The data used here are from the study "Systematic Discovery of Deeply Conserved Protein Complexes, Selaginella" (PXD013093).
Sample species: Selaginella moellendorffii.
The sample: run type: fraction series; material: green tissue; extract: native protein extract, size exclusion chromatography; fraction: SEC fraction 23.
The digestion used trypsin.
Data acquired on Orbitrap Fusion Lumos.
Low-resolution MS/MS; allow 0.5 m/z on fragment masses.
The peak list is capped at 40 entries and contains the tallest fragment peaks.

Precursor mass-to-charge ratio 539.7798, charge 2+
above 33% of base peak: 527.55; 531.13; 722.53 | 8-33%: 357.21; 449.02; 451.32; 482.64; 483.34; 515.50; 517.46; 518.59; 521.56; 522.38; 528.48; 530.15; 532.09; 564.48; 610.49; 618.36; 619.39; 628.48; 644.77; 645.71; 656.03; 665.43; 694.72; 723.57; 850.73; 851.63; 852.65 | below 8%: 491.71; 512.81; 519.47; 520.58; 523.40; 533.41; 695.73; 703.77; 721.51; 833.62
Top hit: GGIEGTIFER
Estimated probability: 0.99
Modifications: none; Calculated monoisotopic mass: 1077.5455 Da; Mass error: -0.4 ppm; Matched intensity: 46%; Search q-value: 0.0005; From protein: Uncharacterized protein (SELMODRAFT_439712, D8R5A7); Location: 275-284; Taxon: Selaginella moellendorffii
Identified fragments: 451.32 [y3], 564.48 [y4], 665.43 [y5], 722.53 [y6], 851.63 [y7], 357.21 [b4], 515.50 [b6], 628.48 [b7], 833.62 [y7-H2O], 610.49 [b7-H2O], 531.13 [parent-H2O^2], 723.57 [y6 M+1], 852.65 [y7 M+1]